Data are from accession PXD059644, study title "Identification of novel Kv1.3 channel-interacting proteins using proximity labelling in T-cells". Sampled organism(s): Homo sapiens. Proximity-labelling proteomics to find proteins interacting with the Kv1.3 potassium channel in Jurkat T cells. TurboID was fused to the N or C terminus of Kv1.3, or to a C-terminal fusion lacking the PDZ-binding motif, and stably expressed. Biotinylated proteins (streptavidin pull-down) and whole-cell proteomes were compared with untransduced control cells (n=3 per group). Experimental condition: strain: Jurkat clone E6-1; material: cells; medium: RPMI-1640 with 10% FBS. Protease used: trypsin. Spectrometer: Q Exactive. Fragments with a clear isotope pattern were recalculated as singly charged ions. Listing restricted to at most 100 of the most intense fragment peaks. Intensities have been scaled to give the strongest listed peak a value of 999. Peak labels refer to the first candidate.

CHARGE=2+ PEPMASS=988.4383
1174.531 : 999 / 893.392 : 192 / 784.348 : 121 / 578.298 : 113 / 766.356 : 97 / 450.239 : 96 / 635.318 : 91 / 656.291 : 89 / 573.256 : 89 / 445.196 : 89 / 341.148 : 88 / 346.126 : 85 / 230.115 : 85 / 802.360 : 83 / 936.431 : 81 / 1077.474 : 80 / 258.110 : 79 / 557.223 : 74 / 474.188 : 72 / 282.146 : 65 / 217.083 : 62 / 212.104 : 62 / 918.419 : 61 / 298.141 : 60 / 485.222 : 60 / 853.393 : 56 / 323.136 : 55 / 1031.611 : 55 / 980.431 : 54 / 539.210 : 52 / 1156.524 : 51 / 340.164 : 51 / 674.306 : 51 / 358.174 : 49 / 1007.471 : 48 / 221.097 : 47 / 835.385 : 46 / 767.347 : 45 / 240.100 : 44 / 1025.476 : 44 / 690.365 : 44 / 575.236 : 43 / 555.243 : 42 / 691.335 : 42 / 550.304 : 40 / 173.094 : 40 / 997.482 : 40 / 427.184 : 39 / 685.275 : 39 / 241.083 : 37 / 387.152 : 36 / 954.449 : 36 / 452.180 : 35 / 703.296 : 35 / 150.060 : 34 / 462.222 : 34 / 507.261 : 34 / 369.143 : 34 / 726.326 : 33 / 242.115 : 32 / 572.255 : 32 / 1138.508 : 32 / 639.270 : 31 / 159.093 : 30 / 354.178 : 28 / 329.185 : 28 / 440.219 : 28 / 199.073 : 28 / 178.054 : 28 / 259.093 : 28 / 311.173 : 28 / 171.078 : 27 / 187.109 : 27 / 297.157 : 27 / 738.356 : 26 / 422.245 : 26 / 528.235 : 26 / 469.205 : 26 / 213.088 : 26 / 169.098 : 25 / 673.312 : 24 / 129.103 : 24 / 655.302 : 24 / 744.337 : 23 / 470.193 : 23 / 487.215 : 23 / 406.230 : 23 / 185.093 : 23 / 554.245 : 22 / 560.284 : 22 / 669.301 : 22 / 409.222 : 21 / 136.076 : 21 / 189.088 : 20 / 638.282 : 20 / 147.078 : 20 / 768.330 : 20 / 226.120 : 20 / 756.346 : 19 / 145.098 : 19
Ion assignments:
mz,ion
150.060,y1
169.098,b2-H2O
187.109,b2
221.097,y2
226.120,internal PAG
282.146,internal PPS
297.157,internal PAGA
298.141,b3-H2O
340.164,internal QTQ-H2O
346.126,internal SEE
354.178,internal PAGAG
358.174,internal QTQ
369.143,internal EEQ-H2O
387.152,internal EEQ
427.184,b4-H2O
445.196,b4
450.239,internal PPSPA
474.188,internal SEEQ
485.222,internal PAGAGM
487.215,internal EQTQ
507.261,internal PPSPAG
555.243,b5-H2O
573.256,b5
656.291,b6-H2O
674.306,b6
784.348,b7-H2O
802.360,b7
893.392,y10
980.431,y11
1077.474,y12
1156.524,y13-H2O
1174.531,y13
Candidate peptides:
  VSEEQTQPPSPAGAGMSTAM - confident
Modifications: none
Formula: C80H130N22O32S2
Protein: Gamma-interferon-inducible protein 16 (IFI16, Q16666)
Residues: 144-163
Order not fixed by the main ion series: V1-S2, P11-T18